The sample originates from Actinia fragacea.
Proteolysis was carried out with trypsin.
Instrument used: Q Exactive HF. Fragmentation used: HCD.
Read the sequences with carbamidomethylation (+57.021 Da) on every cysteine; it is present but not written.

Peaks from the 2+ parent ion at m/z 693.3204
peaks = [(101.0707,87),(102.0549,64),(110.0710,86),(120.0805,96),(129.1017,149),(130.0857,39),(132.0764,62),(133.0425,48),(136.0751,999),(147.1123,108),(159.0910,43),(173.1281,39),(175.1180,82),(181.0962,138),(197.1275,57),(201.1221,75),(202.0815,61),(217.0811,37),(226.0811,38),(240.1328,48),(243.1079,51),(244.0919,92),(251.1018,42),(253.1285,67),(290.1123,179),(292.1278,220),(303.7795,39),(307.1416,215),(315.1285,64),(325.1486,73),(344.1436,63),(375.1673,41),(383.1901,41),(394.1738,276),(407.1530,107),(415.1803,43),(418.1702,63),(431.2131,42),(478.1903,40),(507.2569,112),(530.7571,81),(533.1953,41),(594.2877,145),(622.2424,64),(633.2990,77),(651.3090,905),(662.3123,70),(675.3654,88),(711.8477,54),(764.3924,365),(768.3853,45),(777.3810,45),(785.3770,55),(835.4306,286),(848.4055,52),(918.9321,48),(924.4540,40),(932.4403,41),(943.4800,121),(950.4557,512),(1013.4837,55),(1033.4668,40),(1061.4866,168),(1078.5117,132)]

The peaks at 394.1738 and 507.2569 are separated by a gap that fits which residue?
The match is leucine or isoleucine (L/I): gap 113.0831, residue mass 113.0841.

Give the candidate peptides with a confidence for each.
GSYQDAIGSLSCK
Reliability: 99%

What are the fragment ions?
147.1123 [y1], 307.1416 [y2], 394.1738 [y3], 507.2569 [y4], 594.2877 [y5], 651.3090 [y6], 764.3924 [y7], 835.4306 [y8], 950.4557 [y9], 1078.5117 [y10], 622.2424 [b6], 129.1017 [y1-H2O], 130.0857 [y1-NH3], 633.2990 [y6-H2O], 932.4403 [y9-H2O], 530.7571 [y10-H2O++], 290.1123 [b3-H2O], 418.1702 [b4-H2O], 533.1953 [b5-H2O], 1061.4866 [b11-H2O], 173.1281 [internal SL-CO], 201.1221 [internal SL], 244.0919 [internal QD], 251.1018 [internal SY], 292.1278 [internal YQ], 315.1285 [internal QDA], 407.1530 [internal YQD], 478.1903 [internal YQDA], 101.0707 [immonium Q], 133.0425 [immonium C(cam)], 136.0751 [immonium Y]

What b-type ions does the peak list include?
b6.